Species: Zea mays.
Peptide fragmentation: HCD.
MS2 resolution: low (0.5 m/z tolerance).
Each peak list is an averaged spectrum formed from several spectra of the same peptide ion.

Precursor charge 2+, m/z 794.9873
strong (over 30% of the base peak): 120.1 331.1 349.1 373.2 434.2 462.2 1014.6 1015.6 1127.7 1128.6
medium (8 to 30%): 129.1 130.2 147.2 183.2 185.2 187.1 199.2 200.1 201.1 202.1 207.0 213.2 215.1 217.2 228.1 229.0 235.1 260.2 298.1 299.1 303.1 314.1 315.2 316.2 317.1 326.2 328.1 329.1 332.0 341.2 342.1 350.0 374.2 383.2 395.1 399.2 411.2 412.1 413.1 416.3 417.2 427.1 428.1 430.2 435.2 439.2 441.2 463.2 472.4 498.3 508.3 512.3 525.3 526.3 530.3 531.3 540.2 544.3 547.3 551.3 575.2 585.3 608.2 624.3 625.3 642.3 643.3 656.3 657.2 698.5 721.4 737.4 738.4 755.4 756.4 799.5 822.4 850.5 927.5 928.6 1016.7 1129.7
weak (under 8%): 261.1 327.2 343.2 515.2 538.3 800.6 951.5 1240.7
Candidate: FSNLISQTLLVLLK
ID confidence: 0.99
Lower-ranked matches: none
PTMs: none
Formula: C75H129N17O20
Calculated mass: 1587.9600 Da
Cleavages seen: 13 of 13
Labelled peaks: 147.2 = y1; 207.0 = a2; 235.1 = b2; 260.2 = y2; 331.1 = b3-H2O; 349.1 = b3; 350.0 = b3 M+1; 373.2 = y3; 374.2 = y3 M+1; 434.2 = a4; 462.2 = b4; 463.2 = b4 M+1; 472.4 = y4; 547.3 = a5; 575.2 = b5; 585.3 = y5; 698.5 = y6; 721.4 = y13 2+; 799.5 = y7; 800.6 = y7 M+1; 927.5 = y8; 1014.6 = y9; 1015.6 = y9 M+1; 1127.7 = y10; 1240.7 = y11